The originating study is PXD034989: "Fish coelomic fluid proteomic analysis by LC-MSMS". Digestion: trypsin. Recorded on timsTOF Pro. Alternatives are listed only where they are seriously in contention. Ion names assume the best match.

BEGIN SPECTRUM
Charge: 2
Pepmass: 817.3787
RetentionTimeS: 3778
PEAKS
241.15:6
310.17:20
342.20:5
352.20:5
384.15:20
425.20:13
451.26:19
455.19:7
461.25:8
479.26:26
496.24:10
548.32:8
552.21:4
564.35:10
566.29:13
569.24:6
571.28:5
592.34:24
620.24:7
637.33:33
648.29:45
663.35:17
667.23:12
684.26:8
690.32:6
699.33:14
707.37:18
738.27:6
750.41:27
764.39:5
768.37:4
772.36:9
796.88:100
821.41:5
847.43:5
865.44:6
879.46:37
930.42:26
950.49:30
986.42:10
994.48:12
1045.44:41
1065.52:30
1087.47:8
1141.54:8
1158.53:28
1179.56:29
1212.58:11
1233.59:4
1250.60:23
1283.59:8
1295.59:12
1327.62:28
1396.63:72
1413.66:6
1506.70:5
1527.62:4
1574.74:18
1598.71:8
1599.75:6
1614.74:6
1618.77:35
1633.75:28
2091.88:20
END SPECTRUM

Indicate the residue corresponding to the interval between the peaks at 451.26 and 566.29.
Delta = 115.03; match: aspartate (D) (residue mass 115.03).

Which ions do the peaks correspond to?
451.26 -> y(3)+ +LYR, 566.29 -> y(4)+ +D, 637.33 -> y(5)+ +A, 750.41 -> y(6)+ +I, 879.46 -> y(7)+ +E, 950.49 -> y(8)+ +A, 1065.52 -> y(9)+ +D, 1179.56 -> y(10)+ +N, 1250.60 -> y(11)+ +A, 1413.66 -> y(12)+ +Y, 384.15 -> b(3)+ +YGY, 455.19 -> b(4)+ +A, 569.24 -> b(5)+ +N, 684.26 -> b(6)+ +D, 1396.63 -> y(12)-NH3+, 552.21 -> b(5)-NH3+, 667.23 -> b(6)-NH3+, 738.27 -> b(7)-NH3+, 1633.75 -> prec+

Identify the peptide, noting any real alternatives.
YGYANDAEIADLYR
Match confidence: confident
Other possibilities: none found